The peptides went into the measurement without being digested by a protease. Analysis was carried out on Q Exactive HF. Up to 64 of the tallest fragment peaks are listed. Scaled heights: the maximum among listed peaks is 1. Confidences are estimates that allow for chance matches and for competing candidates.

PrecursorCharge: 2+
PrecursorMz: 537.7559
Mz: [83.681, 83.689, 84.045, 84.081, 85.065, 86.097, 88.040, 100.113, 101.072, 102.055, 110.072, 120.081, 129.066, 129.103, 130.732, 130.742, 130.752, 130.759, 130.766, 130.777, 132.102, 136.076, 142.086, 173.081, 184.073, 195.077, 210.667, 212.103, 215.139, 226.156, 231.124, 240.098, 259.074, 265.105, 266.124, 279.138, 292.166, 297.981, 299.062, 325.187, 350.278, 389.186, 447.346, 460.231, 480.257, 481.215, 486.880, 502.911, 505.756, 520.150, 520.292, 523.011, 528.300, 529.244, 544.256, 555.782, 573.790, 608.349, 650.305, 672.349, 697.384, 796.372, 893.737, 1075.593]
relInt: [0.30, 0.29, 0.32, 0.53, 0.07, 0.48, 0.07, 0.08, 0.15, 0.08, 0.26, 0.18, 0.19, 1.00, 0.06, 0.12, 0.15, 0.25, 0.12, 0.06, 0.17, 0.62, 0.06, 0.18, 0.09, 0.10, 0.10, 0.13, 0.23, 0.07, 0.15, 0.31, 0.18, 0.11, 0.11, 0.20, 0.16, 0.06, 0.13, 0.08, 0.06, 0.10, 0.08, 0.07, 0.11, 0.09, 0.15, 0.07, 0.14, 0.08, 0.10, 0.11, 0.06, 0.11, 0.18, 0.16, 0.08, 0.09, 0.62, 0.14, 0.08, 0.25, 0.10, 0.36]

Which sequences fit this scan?
1. (pyro)-QQYKHQM(ox)L (0.99)

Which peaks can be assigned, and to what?
y1 at 132.102 | y2 at 279.138 | y4 at 544.256 | y5 at 672.349 | b2 at 240.098 | b6 at 796.372 | y2-CH4SO at 215.139 | y3-H2O at 389.186 | y4-CH4SO at 480.257 | y5-CH4SO at 608.349 | b5-H2O at 650.305 | a1 at 84.045 | a2 at 212.103 | parent-CH4SO^2+ at 505.756 | parent-NH3^2+ at 529.244 | imm(K-NH3) at 84.081 | imm(L/I) at 86.097 | imm(Q) at 101.072 | imm(H) at 110.072 | imm(Y) at 136.076

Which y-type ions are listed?
y1, y2, y4 and y5.

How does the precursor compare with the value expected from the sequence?
The error is +0.8 ppm relative to the theoretical m/z of 537.7555.

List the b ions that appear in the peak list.
b2 and b6.

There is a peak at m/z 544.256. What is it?
m/z 544.256 = y4; the last 4 residues (HQML), charge 1+.